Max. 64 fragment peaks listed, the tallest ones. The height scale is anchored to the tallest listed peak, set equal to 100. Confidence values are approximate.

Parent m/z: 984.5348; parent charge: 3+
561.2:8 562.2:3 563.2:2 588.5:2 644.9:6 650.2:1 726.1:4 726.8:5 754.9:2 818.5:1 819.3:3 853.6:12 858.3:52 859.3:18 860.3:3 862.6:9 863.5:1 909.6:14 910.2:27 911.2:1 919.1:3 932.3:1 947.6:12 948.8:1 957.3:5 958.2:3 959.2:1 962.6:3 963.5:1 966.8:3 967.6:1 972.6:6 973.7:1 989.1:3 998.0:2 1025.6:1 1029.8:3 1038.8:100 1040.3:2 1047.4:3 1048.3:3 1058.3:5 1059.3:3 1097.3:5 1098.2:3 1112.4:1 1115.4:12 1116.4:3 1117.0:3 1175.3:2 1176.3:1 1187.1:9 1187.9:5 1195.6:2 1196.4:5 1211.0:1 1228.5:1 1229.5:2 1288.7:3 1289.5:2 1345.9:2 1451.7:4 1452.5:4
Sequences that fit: {"[TMT6plex]-YGISPDSIILYGQSIGTVPTVDLASR": "90%"}
Theoretical neutral mass: 2950.5854 Da; Error: -1.0 ppm; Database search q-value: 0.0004; From protein: Alpha/beta hydrolase domain-containing protein 17A (Abhd17a, Q99JW1); Order taken from the database: Y1-Y11, G12-S14, P19-V21, D22-R26
Marked peaks: 1038.8 = b18-H2O++, 858.3 = y8+, 910.2 = b15-H2O++ or b15-NH3++, 859.3 = y8+ 13C, 947.6 = b16++, 1115.4 = y11+, 1187.1 = b21-H2O++, 862.6 = b14++, 561.2 = y5+, 957.3 = y9+, 1058.3 = y10+, 1451.7 = b11+, 1452.5 = b11+ 13C, 919.1 = b15++, 1116.4 = y11+ 13C, 1047.4 = b18++, 562.2 = y5+ 13C, 1059.3 = y10+ 13C, 958.2 = y9+ 13C, 989.1 = b17-H2O++

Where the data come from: The origin of the sample is Mus musculus. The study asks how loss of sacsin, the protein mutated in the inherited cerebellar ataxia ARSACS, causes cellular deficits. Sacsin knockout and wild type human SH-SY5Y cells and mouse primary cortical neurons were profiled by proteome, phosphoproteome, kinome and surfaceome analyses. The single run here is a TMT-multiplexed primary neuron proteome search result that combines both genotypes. The digest was prepared with trypsin. Note that fragmentation was by CID. Low-resolution MS/MS; allow 0.5 m/z on fragment masses.